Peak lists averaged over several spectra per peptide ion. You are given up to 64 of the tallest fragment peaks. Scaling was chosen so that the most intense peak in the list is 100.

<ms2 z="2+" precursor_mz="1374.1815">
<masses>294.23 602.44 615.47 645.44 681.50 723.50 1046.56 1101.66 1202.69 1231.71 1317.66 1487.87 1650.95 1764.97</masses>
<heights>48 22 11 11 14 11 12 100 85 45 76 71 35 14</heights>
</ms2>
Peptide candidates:
1) ISSPPVVGSC[Carbamidomethyl]LYGIDTPSEGELISNR - about even
Fragment ions: 602.44 y5 | 1101.66 y10 | 1202.69 y11 | 1317.66 y12 | 1487.87 y14 | 1650.95 y15

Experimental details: Species of origin: Zea mays. For these spectra the fragmentation method was HCD. Expect fragment mass errors of up to 0.5 m/z.